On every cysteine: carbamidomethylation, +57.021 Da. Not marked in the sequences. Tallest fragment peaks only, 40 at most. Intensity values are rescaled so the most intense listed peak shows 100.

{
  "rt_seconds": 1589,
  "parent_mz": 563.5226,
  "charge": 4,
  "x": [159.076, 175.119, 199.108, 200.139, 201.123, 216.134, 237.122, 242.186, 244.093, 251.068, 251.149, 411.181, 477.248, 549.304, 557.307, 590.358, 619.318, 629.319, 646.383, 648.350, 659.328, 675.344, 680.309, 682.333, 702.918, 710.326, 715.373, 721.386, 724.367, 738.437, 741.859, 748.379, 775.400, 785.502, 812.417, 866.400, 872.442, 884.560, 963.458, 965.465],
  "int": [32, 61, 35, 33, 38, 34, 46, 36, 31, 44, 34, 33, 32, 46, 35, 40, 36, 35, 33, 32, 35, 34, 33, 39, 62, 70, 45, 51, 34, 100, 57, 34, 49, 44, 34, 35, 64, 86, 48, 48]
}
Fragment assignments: {"590.358": "y5+", "721.386": "y6+", "965.465": "y8+", "200.139": "b2+", "659.328": "y11-H2O++"}
Peptide matches:
1) AKQNQAM(ox)QELQDEMDSLKK (uncertain)

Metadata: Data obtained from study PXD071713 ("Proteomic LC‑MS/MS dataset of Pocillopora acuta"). Organism: Pocillopora acuta. Experimental condition: material: whole larvae (pool of 10); time: planula larva. Digested with trypsin. MS2 spectra: HCD, acquired on Q Exactive HF.